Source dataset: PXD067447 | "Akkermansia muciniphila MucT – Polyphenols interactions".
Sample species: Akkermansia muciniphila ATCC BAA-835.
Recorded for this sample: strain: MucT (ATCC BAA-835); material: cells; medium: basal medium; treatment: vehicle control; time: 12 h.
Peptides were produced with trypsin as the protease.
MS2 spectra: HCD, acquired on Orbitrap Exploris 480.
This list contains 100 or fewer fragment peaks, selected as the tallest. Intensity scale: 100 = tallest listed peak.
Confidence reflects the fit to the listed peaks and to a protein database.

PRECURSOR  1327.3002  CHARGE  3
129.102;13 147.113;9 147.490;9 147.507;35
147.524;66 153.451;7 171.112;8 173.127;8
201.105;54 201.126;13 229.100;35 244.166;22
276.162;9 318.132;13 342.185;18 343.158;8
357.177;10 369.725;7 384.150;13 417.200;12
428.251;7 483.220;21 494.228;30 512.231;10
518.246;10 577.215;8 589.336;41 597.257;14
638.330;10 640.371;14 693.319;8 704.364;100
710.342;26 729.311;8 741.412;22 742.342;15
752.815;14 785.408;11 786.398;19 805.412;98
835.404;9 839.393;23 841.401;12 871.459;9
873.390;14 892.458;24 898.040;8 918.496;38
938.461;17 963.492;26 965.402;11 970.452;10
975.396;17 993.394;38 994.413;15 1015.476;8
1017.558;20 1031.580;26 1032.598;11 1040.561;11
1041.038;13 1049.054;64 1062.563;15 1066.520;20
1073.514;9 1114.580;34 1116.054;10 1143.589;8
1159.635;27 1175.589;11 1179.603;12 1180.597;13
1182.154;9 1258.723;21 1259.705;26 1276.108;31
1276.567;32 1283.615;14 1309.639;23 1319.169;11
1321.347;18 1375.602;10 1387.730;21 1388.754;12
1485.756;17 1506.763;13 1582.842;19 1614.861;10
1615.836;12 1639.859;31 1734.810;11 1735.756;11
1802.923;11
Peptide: TTDVTGCCTLPEGVEM(+15.99)VMPGDNVNLEVQLITPIAM(+15.99)EK (55%) / TTDVTGCCTLPEGVEMVM(+15.99)PGDNVNLEVQLITPIAM(+15.99)EK (30%)
Same sequence; the site is what is uncertain.
Source protein: Elongation factor Tu (tuf, B2UQY9); Taxon: Akkermansia muciniphila; Measured neutral mass: 3978.879 Da
Ions assigned for the leading candidate: 129.102 -> y_1-H2O, 147.113 -> y_1, 318.132 -> b_3, 357.177 -> int. NLE, 384.150 -> int. PGDN, 417.200 -> b_4, 483.220 -> int. PGDNV, 494.228 -> y_4, 518.246 -> b_5, 640.371 -> y_6-CH4SO, 704.364 -> y_6, 741.412 -> y_7-CH4SO, 805.412 -> y_7, 918.496 -> y_8, 963.492 -> y_17-NH3²⁺, 1031.580 -> y_9, 1049.054 -> y_19²⁺, 1114.580 -> y_20²⁺, 1159.635 -> y_10, 1258.723 -> y_11, 1387.730 -> y_12, 1614.861 -> y_14
Likely also present: ATQYQFLYGPYFLVAPVYQETR/2 at m/z 1327.67, with 892.458 -> y_7, 1062.563 -> y_9, 1639.859 -> y_14, 1802.923 -> y_15